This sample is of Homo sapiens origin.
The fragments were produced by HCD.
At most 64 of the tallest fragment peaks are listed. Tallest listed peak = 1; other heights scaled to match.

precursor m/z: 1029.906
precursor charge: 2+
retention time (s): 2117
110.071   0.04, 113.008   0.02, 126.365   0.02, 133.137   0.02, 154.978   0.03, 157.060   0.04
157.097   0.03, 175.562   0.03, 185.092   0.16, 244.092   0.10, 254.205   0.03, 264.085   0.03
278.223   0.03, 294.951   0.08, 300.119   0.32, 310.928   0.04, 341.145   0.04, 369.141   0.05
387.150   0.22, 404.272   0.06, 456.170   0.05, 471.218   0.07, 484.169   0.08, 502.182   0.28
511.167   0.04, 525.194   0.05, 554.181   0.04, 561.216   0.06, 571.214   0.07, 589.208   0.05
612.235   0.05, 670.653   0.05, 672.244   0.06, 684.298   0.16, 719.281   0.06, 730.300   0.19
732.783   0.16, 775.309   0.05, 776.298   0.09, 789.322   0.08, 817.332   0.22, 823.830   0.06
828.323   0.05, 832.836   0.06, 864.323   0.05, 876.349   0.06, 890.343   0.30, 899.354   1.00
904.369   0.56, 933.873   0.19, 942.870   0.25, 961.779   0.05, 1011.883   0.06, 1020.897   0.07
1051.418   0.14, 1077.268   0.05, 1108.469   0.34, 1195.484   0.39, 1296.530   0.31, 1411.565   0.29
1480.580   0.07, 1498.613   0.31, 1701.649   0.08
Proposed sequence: SSSPSDSDTSGFSSGSDHLSD [0.99]
PTMs: none | Share of listed intensity explained: 71% | Protein match: Cytoplasmic polyadenylation element-binding protein 1 (CPEB1, Q9BZB8) | Residues: 180-200
Explained peaks:
y18^2	899.354
y9	904.369
y12	1195.484
y11	1108.469
internal-PSD	300.119
y15	1498.613
y13	1296.530
y18-H2O^2	890.343
y14	1411.565
y19^2	942.870
y8	817.332
internal-SPSD	387.150
y7	730.300
y19-H2O^2	933.873
internal-SP	185.092
y10	1051.418
b3-H2O	244.092
y15-H2O	1480.580
parent-H2O^2	1020.897
y4	471.218
b6	561.216
b9	864.323
b2-H2O	157.060
imm(H)	110.071
b4-H2O	341.145
internal-SP-CO	157.097